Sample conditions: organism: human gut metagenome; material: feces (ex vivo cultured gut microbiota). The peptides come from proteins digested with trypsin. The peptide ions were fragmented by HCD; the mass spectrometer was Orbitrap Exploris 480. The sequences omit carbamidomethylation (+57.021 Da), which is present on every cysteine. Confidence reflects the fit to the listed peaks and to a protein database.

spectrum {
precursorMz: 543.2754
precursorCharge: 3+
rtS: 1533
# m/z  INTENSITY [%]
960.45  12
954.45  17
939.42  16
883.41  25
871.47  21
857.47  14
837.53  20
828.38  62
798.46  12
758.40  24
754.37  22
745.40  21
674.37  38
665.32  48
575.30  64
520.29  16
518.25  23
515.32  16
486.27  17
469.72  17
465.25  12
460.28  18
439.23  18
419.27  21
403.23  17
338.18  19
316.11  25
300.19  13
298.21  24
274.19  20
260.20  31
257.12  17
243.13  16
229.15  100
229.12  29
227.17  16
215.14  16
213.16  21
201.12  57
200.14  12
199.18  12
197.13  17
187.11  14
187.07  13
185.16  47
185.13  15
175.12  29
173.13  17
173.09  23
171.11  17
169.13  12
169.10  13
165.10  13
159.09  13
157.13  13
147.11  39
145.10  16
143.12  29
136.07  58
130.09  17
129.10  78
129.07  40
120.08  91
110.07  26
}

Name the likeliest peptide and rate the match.
TVHTVTDEAVDAELK [0.99]

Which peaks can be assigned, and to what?
129.10: y1-H2O | 575.30: y5 | 201.12: b2 | 147.11: y1 | 674.37: y6 | 260.20: y2 | 110.07: imm. H | 883.41: b8 | 316.11: DEA internal | 518.25: b10-H2O 2+ | 754.37: b7 | 745.40: y7 | 338.18: b3 | 460.28: y4 | 439.23: b4 | 130.09: y1-NH3 | 173.13: a2 | 954.45: b9 | 520.29: b5-H2O

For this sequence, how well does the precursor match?
The deviation from the calculated m/z of 543.2773 is -3.5 ppm.

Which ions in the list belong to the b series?
b2, b3, b4, b7, b8 and b9.